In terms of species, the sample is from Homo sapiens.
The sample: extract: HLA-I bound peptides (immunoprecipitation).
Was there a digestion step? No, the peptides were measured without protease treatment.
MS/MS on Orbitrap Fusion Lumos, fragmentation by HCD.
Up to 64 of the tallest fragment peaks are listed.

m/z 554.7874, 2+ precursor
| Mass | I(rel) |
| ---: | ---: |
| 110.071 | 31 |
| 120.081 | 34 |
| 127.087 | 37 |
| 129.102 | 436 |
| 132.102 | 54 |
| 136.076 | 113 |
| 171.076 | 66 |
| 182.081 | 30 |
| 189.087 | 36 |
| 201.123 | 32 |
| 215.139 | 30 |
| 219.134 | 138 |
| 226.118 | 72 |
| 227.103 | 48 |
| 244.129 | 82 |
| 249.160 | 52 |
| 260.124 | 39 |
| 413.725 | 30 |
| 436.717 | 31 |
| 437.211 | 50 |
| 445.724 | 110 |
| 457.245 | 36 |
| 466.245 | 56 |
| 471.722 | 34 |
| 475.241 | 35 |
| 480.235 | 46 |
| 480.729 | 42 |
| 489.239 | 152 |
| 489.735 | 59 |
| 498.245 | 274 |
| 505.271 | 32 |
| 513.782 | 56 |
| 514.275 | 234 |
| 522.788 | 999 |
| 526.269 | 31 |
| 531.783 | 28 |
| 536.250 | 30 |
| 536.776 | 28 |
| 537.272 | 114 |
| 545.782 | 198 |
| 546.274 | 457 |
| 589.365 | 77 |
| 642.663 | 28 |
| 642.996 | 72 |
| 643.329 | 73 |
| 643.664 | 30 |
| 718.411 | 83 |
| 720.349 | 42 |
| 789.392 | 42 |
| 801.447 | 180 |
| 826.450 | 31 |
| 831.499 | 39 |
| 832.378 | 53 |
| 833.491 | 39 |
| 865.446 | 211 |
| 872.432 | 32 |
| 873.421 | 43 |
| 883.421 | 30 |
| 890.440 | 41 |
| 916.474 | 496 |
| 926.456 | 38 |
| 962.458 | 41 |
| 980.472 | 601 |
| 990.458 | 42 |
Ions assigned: 132.102 [y1] | 219.134 [y2] | 589.365 [y5] | 718.411 [y6] | 865.446 [y7] | 980.472 [y8] | 244.129 [b2] | 789.392 [b6] | 890.440 [b7] | 445.724 [b7++] | 489.239 [b8++] | 201.123 [y2-H2O] | 801.447 [y7-CH4SO] | 916.474 [y8-CH4SO] | 962.458 [y8-H2O] | 226.118 [b2-H2O] | 227.103 [b2-NH3] | 872.432 [b7-H2O] | 873.421 [b7-NH3] | 436.717 [b7-H2O++] | 437.211 [b7-NH3++] | 480.235 [b8-H2O++] | 480.729 [b8-NH3++] | 522.788 [prec-CH4SO++] | 545.782 [prec-H2O++] | 546.274 [prec-NH3++]
Peptide: KDM(+15.99)ERLTSL
Certainty: almost certain, 99%
Elemental formula: C45H81N13O17S | Calculated mass: 1107.5594 Da | Precursor mass error: +0.8 ppm | Share of listed intensity explained: 64% | Cleavages seen: 7 of 8 | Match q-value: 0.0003 | Source protein: Protein SON (SON, P18583) | Position in protein: 1740-1748 | Species: Homo sapiens